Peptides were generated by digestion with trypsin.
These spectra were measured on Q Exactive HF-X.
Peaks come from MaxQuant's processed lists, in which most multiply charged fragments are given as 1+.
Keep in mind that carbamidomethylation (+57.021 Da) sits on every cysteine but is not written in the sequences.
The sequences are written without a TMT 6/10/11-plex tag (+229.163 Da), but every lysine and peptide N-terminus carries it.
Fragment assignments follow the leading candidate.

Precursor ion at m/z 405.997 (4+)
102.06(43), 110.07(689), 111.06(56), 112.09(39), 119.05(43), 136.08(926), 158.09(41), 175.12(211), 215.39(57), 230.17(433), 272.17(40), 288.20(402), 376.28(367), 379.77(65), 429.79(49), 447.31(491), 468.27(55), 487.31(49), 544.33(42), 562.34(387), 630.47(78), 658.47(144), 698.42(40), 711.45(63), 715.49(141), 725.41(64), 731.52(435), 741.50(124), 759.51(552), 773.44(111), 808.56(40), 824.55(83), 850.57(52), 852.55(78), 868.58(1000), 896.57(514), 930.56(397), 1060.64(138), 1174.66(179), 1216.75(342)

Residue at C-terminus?
Lysine, written K.

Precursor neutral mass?
1619.959 Da, calculated as (m/z − 1.00728) × 4.

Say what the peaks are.
110.07: H immonium; 136.08: Y immonium; 230.17: whole tag; 376.28: y(1); 447.31: y(2); 544.33: y(3)-H2O; 562.34: y(3); 630.47: a(2); 658.47: b(2); 725.41: y(4); 731.52: a(3); 741.50: b(3)-H2O; 759.51: b(3); 868.58: a(4); 896.57: b(4); 1174.66: b(6)

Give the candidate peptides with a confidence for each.
AKTHYDAK
Estimated probability: 99%

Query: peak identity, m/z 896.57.
m/z 896.57 is b(4): the first 4 residues (AKTH), charge 1+.

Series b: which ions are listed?
b2, b3, b4 and b6.

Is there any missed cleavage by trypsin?
1, located after K2.

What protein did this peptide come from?
Nuclear mitotic apparatus protein 1 (NUMA1, Q14980), residues 1617 to 1624.